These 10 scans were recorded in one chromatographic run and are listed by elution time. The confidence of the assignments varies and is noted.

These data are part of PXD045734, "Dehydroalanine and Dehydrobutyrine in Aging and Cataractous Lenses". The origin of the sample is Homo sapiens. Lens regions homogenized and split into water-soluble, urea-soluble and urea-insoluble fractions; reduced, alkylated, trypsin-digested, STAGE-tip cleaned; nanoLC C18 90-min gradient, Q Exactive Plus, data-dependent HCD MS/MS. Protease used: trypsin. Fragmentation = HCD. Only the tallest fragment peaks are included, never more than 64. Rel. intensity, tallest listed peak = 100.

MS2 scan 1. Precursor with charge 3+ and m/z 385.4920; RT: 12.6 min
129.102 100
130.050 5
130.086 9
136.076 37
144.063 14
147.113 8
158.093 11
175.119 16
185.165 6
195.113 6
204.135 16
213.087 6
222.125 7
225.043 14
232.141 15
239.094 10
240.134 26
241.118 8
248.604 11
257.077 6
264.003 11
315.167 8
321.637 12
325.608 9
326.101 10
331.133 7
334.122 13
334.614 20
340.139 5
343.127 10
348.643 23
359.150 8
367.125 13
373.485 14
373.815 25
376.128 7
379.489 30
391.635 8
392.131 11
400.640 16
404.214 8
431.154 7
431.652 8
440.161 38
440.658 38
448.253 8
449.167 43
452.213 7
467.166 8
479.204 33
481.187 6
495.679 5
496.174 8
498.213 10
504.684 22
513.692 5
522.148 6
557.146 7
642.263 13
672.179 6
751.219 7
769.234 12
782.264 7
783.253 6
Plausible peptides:
* EKPDQDAEGK with a calcium ion in place of two protons (+37.947 Da) (unlocalised) (0.90)
Protein: Brain acid soluble protein 1 (BASP1, P80723) | Organism: Homo sapiens
What each peak is:
- 129.102: y1-H2O+
- 130.086: y1-NH3+
- 147.113: y1+
- 204.135: y2+
- 213.087: PD internal
- 240.134: b2-H2O+
- 241.118: b2-NH3+
- 315.167: y3-H2O+
- 334.122: y6-H2O++
- 334.614: y6-NH3++
- 343.127: y6++
- 367.125: b6-H2O++
- 376.128: b6++
- 379.489: precursor-H2O+++
- 391.635: y7-H2O++
- 392.131: y7-NH3++
- 400.640: y7++
- 404.214: y4+
- 440.161: y8-H2O++
- 440.658: y8-H2O++ M+1
- 449.167: y8++
- 452.213: b4-H2O+
- 467.166: b8-H2O++
- 495.679: b9-H2O++
- 496.174: b9-NH3++
- 504.684: b9++
- 782.264: y7-H2O+
- 783.253: y7-NH3+

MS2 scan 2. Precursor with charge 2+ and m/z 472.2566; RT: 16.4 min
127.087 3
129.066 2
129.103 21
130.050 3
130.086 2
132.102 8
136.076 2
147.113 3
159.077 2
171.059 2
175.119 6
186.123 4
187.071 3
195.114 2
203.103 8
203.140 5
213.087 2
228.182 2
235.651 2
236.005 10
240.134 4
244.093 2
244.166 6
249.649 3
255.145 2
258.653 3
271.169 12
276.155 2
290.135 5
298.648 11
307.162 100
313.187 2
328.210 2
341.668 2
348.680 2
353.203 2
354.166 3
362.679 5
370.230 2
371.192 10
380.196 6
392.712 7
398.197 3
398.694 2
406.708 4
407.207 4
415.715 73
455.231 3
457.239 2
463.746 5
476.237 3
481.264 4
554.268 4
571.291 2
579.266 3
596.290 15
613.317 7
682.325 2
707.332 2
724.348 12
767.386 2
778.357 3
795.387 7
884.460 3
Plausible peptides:
* (cam)-RRQDQAI (0.35)
* something unlisted (0.65)
What each peak is:
- 132.102: y1+
- 203.140: y2+
- 244.093: QD internal
- 298.648: b4-NH3++
- 307.162: b4++
- 313.187: y3-H2O+
- 353.203: b2-NH3+
- 362.679: b5-NH3++
- 370.230: b2+
- 371.192: b5++
- 398.197: b6-NH3++
- 406.708: b6++
- 407.207: b6++ M+1
- 463.746: precursor-NH3++
- 481.264: b3-NH3+
- 596.290: b4-NH3+
- 613.317: b4+
- 724.348: b5-NH3+
- 795.387: b6-NH3+

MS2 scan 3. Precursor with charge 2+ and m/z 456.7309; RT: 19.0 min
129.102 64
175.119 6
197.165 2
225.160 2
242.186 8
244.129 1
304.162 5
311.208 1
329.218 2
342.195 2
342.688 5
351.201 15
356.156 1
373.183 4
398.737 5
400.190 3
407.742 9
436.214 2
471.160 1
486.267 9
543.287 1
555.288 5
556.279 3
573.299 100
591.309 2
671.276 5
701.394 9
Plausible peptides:
* LKSIS(ph)ER (0.99)
Modified residues: phosphorylation on S5 | Chemical formula: C35H66N11O15P | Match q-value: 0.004 | Protein: Lens fiber major intrinsic protein (MIP, P30301) | Organism: Homo sapiens
What each peak is:
- 175.119: y1+
- 225.160: b2-NH3+
- 242.186: b2+
- 304.162: y2+
- 311.208: b3-H2O+
- 329.218: b3+
- 351.201: y6-H3PO4++
- 373.183: y3-H3PO4+
- 400.190: y6++
- 407.742: precursor-H3PO4++
- 471.160: y3+
- 486.267: y4-H3PO4+
- 573.299: y5-H3PO4+
- 671.276: y5+
- 701.394: y6-H3PO4+

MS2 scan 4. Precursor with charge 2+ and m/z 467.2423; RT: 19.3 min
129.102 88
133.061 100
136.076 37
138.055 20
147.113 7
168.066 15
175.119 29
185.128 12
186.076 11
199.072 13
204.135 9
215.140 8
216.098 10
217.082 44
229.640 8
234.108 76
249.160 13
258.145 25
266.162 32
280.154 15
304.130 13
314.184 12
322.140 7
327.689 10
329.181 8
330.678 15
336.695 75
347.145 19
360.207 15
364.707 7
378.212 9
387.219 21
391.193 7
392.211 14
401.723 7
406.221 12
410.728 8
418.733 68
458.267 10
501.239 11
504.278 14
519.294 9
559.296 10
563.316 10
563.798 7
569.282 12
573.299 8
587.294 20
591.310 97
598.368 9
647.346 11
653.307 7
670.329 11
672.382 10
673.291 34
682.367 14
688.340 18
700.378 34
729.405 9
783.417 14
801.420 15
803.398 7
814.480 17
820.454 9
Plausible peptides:
* HKGTYLTN (0.95)
Modified residues: none | Chemical formula: C41H64N12O13 | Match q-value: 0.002 | Protein: Cell adhesion molecule 2 (CADM2, Q8N3J6) | Organism: Homo sapiens
What each peak is:
- 133.061: y1+
- 136.076: Imm-Y
- 216.098: y2-H2O+
- 217.082: y2-NH3+
- 234.108: y2+
- 266.162: b2+
- 304.130: GTY-H2O internal
- 322.140: GTY internal
- 329.181: y3-H2O+
- 392.211: b7-H2O++
- 406.221: b4-H2O+
- 559.296: a5+
- 569.282: b5-H2O+
- 587.294: b5+
- 672.382: a6+
- 682.367: b6-H2O+
- 700.378: b6+
- 783.417: b7-H2O+
- 801.420: b7+

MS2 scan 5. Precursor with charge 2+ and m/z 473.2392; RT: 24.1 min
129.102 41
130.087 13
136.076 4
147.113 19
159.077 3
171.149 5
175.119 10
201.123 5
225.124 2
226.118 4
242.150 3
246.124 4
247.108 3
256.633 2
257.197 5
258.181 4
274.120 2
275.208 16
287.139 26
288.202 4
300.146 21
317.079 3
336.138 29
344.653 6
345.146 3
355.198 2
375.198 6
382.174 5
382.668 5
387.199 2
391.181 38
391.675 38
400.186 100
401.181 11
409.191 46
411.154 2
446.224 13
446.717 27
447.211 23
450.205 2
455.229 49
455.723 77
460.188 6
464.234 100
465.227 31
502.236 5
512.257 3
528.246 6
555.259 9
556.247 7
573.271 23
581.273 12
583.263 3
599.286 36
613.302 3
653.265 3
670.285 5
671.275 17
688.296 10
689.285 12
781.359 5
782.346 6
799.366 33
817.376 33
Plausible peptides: unidentified

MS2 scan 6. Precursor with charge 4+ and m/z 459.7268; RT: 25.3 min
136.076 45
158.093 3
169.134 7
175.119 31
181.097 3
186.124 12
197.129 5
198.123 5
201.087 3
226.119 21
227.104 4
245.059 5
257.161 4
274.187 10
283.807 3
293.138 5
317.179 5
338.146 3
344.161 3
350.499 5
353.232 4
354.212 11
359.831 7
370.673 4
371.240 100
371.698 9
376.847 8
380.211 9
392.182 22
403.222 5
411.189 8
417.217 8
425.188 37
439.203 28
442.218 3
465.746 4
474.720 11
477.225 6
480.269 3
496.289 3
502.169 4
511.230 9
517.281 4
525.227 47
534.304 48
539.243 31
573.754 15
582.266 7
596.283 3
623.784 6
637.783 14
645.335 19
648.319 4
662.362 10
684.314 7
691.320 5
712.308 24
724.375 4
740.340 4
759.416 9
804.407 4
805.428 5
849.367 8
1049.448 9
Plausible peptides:
* M(ox)D(-h2o)ERPIHAEPQYPVR (0.70)
* M(ox)DE(-h2o)RPIHAEPQYPVR (0.10)
* MD(-h2o)ERP(ox)IHAEPQYPVR (0.05)
Protein: Cadherin-2 (CDH2, P19022) | Organism: Homo sapiens
What each peak is (best match):
- 136.076: Imm-Y
- 158.093: y1-NH3+
- 169.134: PV-CO internal
- 175.119: y1+
- 186.124: y3++
- 197.129: PV internal
- 198.123: PQ-CO internal
- 201.087: AE internal
- 226.119: PQ internal
- 227.104: EP internal
- 245.059: b2+
- 257.161: y2-NH3+
- 274.187: y2+
- 293.138: b7+++
- 338.146: HAE internal
- 353.232: y3-H2O+
- 354.212: y3-NH3+
- 359.831: b9+++
- 370.673: b6++
- 371.240: y3+
- 371.698: y6-NH3++
- 380.211: y6++
- 392.182: b10+++
- 439.203: b7++
- 474.720: b8++
- 496.289: ERPI internal
- 517.281: y4-NH3+
- 534.304: y4+
- 539.243: b9++
- 645.335: y5-NH3+
- 662.362: y5+
- 740.340: b6+
- 759.416: y6+

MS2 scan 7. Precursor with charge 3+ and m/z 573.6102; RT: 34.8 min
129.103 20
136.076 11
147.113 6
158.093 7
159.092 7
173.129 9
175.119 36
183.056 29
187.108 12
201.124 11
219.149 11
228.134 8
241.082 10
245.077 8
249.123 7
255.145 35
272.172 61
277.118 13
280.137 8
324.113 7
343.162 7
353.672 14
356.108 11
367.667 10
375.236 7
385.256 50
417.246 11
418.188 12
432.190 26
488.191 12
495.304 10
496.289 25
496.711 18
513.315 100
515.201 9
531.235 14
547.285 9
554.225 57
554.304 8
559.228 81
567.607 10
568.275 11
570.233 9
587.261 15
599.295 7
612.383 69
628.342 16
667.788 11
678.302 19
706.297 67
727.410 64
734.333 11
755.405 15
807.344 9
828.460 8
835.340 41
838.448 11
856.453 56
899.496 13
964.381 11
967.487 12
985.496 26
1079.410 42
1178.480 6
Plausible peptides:
* M(ox)RET(-h2o)AFEEDVQLPR (0.45)
* M(ox)RE(-h2o)TAFEEDVQLPR (0.45)
Protein: G-protein coupled receptor family C group 5 member B (GPRC5B, Q9NZH0) | Organism: Homo sapiens
What each peak is (best match):
- 158.093: y1-NH3+
- 175.119: y1+
- 228.134: VQ internal
- 245.077: ED internal
- 249.123: FE-CO internal
- 255.145: y2-NH3+
- 272.172: y2+
- 277.118: FE internal
- 343.162: DVQ internal
- 367.667: b6++
- 385.256: y3+
- 432.190: b7++
- 495.304: y4-H2O+
- 496.289: y4-NH3+
- 496.711: b8++
- 513.315: y4+
- 554.225: b9++
- 567.607: precursor-H2O+++
- 570.233: b5-NH3+
- 587.261: b5+
- 612.383: y5+
- 667.788: b11++
- 727.410: y6+
- 734.333: b6+
- 838.448: y7-H2O+
- 856.453: y7+
- 967.487: y8-H2O+
- 985.496: y8+

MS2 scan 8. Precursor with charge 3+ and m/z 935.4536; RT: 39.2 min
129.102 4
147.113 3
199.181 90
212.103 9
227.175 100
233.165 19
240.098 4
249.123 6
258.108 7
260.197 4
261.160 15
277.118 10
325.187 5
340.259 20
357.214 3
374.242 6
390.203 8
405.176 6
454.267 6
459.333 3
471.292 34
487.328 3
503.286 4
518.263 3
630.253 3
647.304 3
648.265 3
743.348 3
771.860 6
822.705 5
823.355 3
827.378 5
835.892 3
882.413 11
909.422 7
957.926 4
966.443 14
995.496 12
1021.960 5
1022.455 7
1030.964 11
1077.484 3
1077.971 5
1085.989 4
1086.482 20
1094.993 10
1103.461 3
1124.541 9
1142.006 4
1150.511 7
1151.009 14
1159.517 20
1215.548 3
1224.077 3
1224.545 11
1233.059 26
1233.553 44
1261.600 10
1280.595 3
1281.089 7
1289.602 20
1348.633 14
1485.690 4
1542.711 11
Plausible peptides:
* IIIFEQENFQGHSHELN(-nh3)GPC(cam)PNLK (0.70)
* something unlisted (0.30)
What each peak is:
- 129.102: y1-H2O+
- 147.113: y1+
- 199.181: a2+
- 212.103: PN internal
- 227.175: b2+
- 233.165: IF-CO internal
- 240.098: EQ-H2O internal
- 249.123: FE-CO internal
- 258.108: EQ internal
- 260.197: y2+
- 261.160: IF internal
- 277.118: FE internal
- 325.187: PNL internal
- 340.259: b3+
- 357.214: y3-NH3+
- 374.242: y3+
- 390.203: IFE internal
- 405.176: FEQ internal
- 454.267: y4-NH3+
- 459.333: a4+
- 471.292: y4+
- 487.328: b4+
- 503.286: IIFE internal
- 518.263: IFEQ internal
- 743.348: y13++
- 771.860: y14++
- 827.378: y15-NH3++
- 835.892: y15++
- 882.413: y8+
- 909.422: y16++
- 957.926: y17-NH3++
- 966.443: y17++
- 995.496: y9+
- 1021.960: y18-H2O++
- 1022.455: y18-NH3++
- 1030.964: y18++
- 1085.989: y19-H2O++
- 1086.482: y19-NH3++
- 1094.993: y19++
- 1124.541: y10+
- 1150.511: y20-H2O++
- 1151.009: y20-NH3++
- 1159.517: y20++
- 1224.545: y21-NH3++
- 1233.059: y21++
- 1233.553: y21++ M+1
- 1261.600: y11+
- 1280.595: y22-H2O++
- 1281.089: y22-NH3++
- 1289.602: y22++
- 1348.633: y12+
- 1485.690: y13+
- 1542.711: y14+

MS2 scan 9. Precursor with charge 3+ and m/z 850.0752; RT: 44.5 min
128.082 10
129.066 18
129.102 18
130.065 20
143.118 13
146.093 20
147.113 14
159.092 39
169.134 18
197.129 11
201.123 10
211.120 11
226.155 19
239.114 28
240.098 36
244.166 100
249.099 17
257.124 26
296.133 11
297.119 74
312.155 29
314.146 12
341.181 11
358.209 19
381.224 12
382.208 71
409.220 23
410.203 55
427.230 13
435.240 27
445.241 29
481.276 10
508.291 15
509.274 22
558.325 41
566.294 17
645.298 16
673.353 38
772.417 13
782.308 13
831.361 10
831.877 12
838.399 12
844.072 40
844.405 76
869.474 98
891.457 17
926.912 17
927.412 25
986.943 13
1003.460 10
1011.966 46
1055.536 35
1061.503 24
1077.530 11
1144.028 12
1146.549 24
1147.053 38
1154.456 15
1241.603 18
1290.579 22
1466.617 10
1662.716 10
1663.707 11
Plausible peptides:
* QQGLVGISLNC(cam)DWGEPVDISNPK and a sodium ion in place of a proton (+21.982 Da), position not fixed by the fragments (0.90)
Protein: Lactase-like protein (LCTL, Q6UWM7) | Organism: Homo sapiens
What each peak is:
- 129.102: y1-H2O+
- 147.113: y1+
- 159.092: Imm-W
- 169.134: PV-CO internal
- 197.129: PV internal
- 201.123: IS internal
- 226.155: y2-H2O+
- 239.114: b2-H2O+
- 240.098: b2-NH3+
- 244.166: y2+
- 257.124: b2+
- 296.133: b3-H2O+
- 297.119: b3-NH3+
- 312.155: PVD internal
- 314.146: b3+
- 341.181: y3-NH3+
- 358.209: y3+
- 409.220: b4-H2O+
- 410.203: b4-NH3+
- 427.230: b4+
- 435.240: y8++
- 445.241: y4+
- 508.291: b5-H2O+
- 509.274: b5-NH3+
- 558.325: y5+
- 566.294: b6-NH3+
- 673.353: y6+
- 772.417: y7+
- 844.072: precursor-H2O+++
- 844.405: precursor-NH3+++
- 869.474: y8+
- 926.912: y16++
- 927.412: y16++ M+1
- 1003.460: y18-NH3++
- 1011.966: y18++
- 1055.536: y10+
- 1061.503: y19++
- 1146.549: y21++
- 1147.053: y21++ M+1
- 1290.579: b12-NH3+
- 1662.716: b15-NH3+
- 1663.707: b15-NH3+ M+1

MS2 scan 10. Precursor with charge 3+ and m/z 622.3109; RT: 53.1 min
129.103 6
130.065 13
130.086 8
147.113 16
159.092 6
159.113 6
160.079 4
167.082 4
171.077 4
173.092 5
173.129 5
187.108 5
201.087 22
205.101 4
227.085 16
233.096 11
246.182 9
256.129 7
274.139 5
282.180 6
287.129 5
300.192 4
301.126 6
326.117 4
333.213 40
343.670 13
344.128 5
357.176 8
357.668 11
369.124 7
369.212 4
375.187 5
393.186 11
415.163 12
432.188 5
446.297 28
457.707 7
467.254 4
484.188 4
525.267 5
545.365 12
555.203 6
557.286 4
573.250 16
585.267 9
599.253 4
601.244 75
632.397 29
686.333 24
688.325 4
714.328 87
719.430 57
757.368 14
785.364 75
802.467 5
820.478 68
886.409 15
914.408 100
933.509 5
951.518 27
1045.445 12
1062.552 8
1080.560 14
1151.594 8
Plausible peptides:
* M(ox)PT(-h2o)SWLAEMTSSVISVK (0.45)
* M(ox)PTS(-h2o)WLAEMTSSVISVK (0.15)
* something unlisted (0.40)
What each peak is (best match):
- 129.103: y1-H2O+
- 130.086: y1-NH3+
- 147.113: y1+
- 159.092: Imm-W
- 159.113: SV-CO internal
- 171.077: T(-h2o)S internal
- 173.092: AE-CO internal
- 187.108: SV internal
- 201.087: AE internal
- 205.101: MT-CO internal
- 227.085: b2-H2O+
- 233.096: MT internal
- 246.182: y2+
- 256.129: SSV-H2O internal
- 274.139: SSV internal
- 282.180: SVI-H2O internal
- 300.192: SVI internal
- 333.213: y3+
- 375.187: TSSV internal
- 415.163: b4+
- 446.297: y4+
- 467.254: y9-H2O++
- 545.365: y5+
- 573.250: a5+
- 601.244: b5+
- 632.397: y6+
- 686.333: a6+
- 714.328: b6+
- 719.430: y7+
- 757.368: a7+
- 785.364: b7+
- 802.467: y8-H2O+
- 820.478: y8+
- 886.409: a8+
- 914.408: b8+
- 933.509: y9-H2O+
- 951.518: y9+
- 1045.445: b9+
- 1062.552: y10-H2O+
- 1080.560: y10+
- 1151.594: y11+